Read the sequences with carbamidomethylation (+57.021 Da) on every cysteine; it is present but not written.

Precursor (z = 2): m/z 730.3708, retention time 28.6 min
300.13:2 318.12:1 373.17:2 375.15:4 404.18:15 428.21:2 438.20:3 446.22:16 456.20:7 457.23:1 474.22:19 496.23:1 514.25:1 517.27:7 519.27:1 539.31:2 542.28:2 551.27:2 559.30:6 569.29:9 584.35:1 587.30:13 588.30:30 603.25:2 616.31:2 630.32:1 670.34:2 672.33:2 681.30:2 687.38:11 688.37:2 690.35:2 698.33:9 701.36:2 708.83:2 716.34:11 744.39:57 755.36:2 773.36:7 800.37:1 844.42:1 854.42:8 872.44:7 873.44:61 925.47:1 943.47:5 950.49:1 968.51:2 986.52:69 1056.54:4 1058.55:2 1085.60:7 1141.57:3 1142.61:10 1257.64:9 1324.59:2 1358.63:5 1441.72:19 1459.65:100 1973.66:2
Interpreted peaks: {"b3": 318.12, "int(TDGV)": 373.17, "b4": 375.15, "y4": 404.18, "a5": 446.22, "b5-H2O": 456.20, "b5": 474.22, "y5": 517.27, "a6": 559.30, "b6-H2O": 569.29, "b6": 587.30, "y6": 588.30, "y7-NH3": 670.34, "y7": 687.38, "b7-H2O": 698.33, "b7": 716.34, "y8": 744.39, "b8": 773.36, "b9-H2O": 854.42, "b9": 872.44, "y9": 873.44, "b10-H2O": 925.47, "b10": 943.47, "y10-H2O": 968.51, "y10": 986.52, "b11": 1056.54, "y11": 1085.60, "y12": 1142.61, "y13": 1257.64}
Assignment: TTDGVLEGVAIGGDR (prob. 0.99)
PTMs: none | Explained intensity: 70% | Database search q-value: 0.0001 | Protein's organism: Periconia digitata | Observed mass: 1458.727 Da | Order not shown by the fragments: G12-R15

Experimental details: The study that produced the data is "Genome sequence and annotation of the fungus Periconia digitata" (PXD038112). Taxon: Periconia digitata. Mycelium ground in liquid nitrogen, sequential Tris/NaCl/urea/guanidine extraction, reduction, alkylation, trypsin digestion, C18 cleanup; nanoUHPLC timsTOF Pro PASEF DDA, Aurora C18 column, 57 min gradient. Recorded for this sample: strain: Y3 (CNCM I-4278); material: mycelium. The protease used was trypsin. MS instrument: timsTOF Pro.